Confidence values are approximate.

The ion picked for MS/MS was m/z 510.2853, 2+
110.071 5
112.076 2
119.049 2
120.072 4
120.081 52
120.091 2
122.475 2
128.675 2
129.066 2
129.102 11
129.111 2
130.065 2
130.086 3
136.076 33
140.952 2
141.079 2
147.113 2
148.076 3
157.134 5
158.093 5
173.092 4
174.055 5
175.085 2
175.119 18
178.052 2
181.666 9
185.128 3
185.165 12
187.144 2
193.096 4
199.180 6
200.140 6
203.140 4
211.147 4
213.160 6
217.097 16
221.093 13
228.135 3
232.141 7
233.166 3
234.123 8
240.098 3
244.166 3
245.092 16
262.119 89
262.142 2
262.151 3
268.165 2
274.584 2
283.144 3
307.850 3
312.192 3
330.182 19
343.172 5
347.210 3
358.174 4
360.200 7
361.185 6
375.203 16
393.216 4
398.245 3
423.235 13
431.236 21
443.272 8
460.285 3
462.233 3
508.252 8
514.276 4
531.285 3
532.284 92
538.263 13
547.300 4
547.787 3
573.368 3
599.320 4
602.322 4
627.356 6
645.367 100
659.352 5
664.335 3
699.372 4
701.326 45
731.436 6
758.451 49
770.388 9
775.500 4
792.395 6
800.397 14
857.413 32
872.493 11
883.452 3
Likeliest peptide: FNILTAQGR
ID confidence: 99%
Modifications: none
Molecular formula: C45H74N14O13
Theoretical neutral mass: 1018.5560 Da
Intensity explained: 55%
Measured neutral mass: 1018.556 Da
Stretches of unproven order: none
Fragment matches: 120.081 (imm. F), 158.093 (y1-NH3), 173.092 (TA internal), 175.119 (y1), 200.140 (NI-CO internal), 228.135 (NI internal), 232.141 (y2), 234.123 (a2), 245.092 (b2-NH3), 262.119 (b2), 343.172 (y3-NH3), 347.210 (a3), 358.174 (b3-NH3), 360.200 (y3), 375.203 (b3), 431.236 (y4), 514.276 (y5-H2O), 532.284 (y5), 627.356 (y6-H2O), 645.367 (y6), 758.451 (y7), 872.493 (y8)

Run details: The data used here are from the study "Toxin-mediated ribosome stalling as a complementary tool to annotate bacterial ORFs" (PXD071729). The sample under study is from Mycobacterium tuberculosis H37Rv. The protein sample was treated with trypsin for digestion. Mass spectrometer: Orbitrap Eclipse.